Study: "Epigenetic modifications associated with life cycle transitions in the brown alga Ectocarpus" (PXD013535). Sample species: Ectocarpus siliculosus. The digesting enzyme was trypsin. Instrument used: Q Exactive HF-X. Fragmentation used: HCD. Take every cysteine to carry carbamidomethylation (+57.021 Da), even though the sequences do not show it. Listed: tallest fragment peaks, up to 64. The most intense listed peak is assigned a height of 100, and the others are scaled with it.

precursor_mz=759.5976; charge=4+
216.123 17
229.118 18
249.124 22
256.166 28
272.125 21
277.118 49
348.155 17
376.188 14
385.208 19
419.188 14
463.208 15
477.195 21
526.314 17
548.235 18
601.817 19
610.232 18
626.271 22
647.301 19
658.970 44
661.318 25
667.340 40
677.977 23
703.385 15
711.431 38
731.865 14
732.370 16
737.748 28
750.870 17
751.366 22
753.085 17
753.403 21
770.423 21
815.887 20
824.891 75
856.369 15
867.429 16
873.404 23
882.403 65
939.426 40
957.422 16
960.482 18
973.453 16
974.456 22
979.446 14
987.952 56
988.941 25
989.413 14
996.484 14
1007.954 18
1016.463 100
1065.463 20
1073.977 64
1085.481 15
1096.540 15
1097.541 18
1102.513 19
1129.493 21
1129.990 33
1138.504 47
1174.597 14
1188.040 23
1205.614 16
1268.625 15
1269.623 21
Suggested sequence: IAAEFEVEDGPNDEGEMFERPAKPSDR (99%)
Modified residues: none; Monoisotopic mass: 3034.3614 Da; Bonds covered: 14 of 26; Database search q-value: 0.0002; Protein match: Ubiquinol cytochrome c reductase cytochrome c1 prec (ISS) (QCR, D7FVX8); Location: 105-131; Species: Ectocarpus siliculosus; Observed mass: 3034.361 Da
Peak assignments: 770.423: y7, 601.817: y10^2+ +FER, 667.340: y11^2+ +M, 731.865: y12^2+ +E, 824.891: y14^2+ +EG, 882.403: y15^2+ +D, 939.426: y16^2+ +N, 987.952: y17^2+ +P, 658.970: y17^3+, 1016.463: y18^2+ +G, 677.977: y18^3+, 1073.977: y19^2+ +D, 1138.504: y20^2+ +E, 1188.040: y21^2+ +V, 256.166: b3 +IAA, 385.208: b4 +E, 661.318: b6 +FE, 751.366: y13-H2O^2+, 815.887: y14-H2O^2+, 873.404: y15-H2O^2+, 979.446: y17-NH3^2+, 1007.954: y18-NH3^2+, 1065.463: y19-NH3^2+, 1129.493: y20-H2O^2+, 1129.990: y20-NH3^2+, 229.118: int EV, 249.124: int EF-CO, 272.125: int AAE, 277.118: int EF, 348.155: int AEF, 376.188: int FEV, 477.195: int AEFE, 732.370: y12^2+ iso1
Probable co-eluting peptide: RANIAGKPVVTATQMLESM[+15.9949]IK (3+), giving 526.314: b5, 711.431: b7, 867.429: y7, 1096.540: y9, 1268.625: y11